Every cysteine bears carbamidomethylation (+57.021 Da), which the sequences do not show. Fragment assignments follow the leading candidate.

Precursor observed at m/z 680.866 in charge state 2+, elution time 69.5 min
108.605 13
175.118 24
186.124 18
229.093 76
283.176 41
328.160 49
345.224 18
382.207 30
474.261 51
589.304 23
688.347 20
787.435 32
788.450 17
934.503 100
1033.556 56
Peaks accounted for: 175.118 is y1 +R | 345.224 is y3 +GL | 474.261 is y4 +E | 589.304 is y5 +D | 787.435 is y7 +VV | 934.503 is y8 +F | 1033.556 is y9 +V | 229.093 is b3 +GGN | 328.160 is b4 +V
What it could be:
1. GGNVVFVVDEGLR (near certain, 99%)
Calculated monoisotopic mass: 1359.7147 Da
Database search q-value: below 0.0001
Source protein: GTPase Obg (obg, Q04KK7)
Position in protein: 43-55
Measured neutral mass: 1359.717 Da
Residues the ladder does not order: G1-N3, G11-L12

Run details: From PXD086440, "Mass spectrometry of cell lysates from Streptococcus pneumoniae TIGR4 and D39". Organisms in this study: Streptococcus pneumoniae TIGR4 and Streptococcus pneumoniae D39. The sample: strain: D39; genotype: wild type; material: cell lysate; extract: size-exclusion fractions 4-5, >10 kDa, SDS-PAGE band. The peptides come from proteins digested with trypsin. The peptides were measured on Q Exactive HF.